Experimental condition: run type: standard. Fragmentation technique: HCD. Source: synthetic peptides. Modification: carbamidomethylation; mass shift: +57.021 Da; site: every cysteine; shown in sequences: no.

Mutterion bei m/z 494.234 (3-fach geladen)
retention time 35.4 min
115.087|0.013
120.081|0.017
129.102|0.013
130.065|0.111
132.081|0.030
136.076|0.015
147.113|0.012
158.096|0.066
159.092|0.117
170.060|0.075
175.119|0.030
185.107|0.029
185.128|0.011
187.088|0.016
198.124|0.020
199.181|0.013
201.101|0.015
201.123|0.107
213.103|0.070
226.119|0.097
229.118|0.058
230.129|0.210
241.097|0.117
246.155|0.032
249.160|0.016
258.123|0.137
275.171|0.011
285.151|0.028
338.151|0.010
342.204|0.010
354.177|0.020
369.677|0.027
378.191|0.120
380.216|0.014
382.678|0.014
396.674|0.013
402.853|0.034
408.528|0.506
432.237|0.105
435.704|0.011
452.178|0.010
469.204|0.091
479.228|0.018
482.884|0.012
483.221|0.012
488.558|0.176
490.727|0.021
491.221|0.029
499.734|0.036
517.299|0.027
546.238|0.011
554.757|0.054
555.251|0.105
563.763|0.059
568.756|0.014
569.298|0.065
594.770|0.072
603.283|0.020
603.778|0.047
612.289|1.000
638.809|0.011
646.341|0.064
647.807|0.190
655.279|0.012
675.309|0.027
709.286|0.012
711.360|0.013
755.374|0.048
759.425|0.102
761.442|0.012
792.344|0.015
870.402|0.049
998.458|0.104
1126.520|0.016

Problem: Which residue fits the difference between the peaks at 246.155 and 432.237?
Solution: The interval measures 186.082 and matches tryptophan (W), residue mass 186.079.

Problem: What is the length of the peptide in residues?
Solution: 11 residues in total.

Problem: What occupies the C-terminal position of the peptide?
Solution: That is arginine (R).

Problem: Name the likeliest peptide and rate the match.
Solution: WAPQQDWHWAR (confidence 99%)

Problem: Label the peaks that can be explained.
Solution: y1 = 175.119 | y2 = 246.155 | y3 = 432.237 | y4 = 569.298 | y4^2 = 285.151 | y5 = 755.374 | y5^2 = 378.191 | y6 = 870.402 | y6^2 = 435.704 | y7 = 998.458 | y7^2 = 499.734 | y8 = 1126.520 | y8^2 = 563.763 | y9^2 = 612.289 | y9^3 = 408.528 | y10^2 = 647.807 | b2 = 258.123 | y5-17^2 = 369.677 | y7-18^2 = 490.727 | y7-17^2 = 491.221 | y8-18^2 = 554.757 | y8-17^2 = 555.251 | y9-18^2 = 603.283 | y9-17^2 = 603.778 | y10-18^2 = 638.809 | a2 = 230.129 | prec-17^3 = 488.558 | PQ-28 internal = 198.124 | PQ internal = 226.119 | PQQ internal = 354.177 | PQQD internal = 469.204 | PQQDW internal = 655.279 | PQQDWH internal = 792.344 | imm. W = 159.092